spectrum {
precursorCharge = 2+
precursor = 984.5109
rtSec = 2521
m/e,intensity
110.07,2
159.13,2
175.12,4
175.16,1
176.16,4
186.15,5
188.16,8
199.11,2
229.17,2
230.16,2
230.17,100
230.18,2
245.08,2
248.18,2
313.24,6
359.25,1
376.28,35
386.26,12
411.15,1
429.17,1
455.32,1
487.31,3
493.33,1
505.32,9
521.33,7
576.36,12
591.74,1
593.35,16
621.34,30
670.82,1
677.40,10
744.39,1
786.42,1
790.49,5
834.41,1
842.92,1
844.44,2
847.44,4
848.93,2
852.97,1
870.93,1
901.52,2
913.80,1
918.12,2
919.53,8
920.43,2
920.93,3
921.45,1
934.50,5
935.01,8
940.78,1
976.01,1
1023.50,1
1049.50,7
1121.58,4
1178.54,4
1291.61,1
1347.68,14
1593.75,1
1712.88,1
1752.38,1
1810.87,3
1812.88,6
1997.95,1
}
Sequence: (+229.16)-YK(+100.02)PESDELTAEK(+229.16) (0.90)
Modifications: a TMT 6/10/11-plex tag on the N-terminus, succinylation on K2 and a TMT 6/10/11-plex tag on K12
Elemental formula: C81[13C]8H140N16[15N]2O31
Monoisotopic mass: 1967.0141 Da
Matched intensity: 70%
Bonds covered: 8 of 11
Source protein: Protein disulfide-isomerase (P4hb, P09103)
Residues: 329-340
Marked peaks: 230.17 -> intact tag, 245.08 -> internal DE, 359.25 -> y1-NH3, 376.28 -> y1, 487.31 -> y2-H2O, 505.32 -> y2, 576.36 -> y3, 593.35 -> a2, 621.34 -> b2, 677.40 -> y4, 790.49 -> y5, 847.44 -> b4, 901.52 -> y6-H2O, 919.53 -> y6, 976.01 -> parent-NH3²⁺, 1049.50 -> b6, 1121.58 -> y8, 1178.54 -> b7, 1291.61 -> b8, 1347.68 -> y10

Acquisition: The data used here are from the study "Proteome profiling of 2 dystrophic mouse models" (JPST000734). The biological material was derived from Mus musculus. Sample details: strain: C57BL/6 background; material: tibialis anterior muscle; health: mixed: healthy and Duchenne muscular dystrophy models; time: 16 weeks of age; multiplexed genotypes: wild type, mdx, mdx52 (3 mice each); fraction: IEF fraction 12. Enzyme: trypsin. Instrument: Q Exactive, HCD.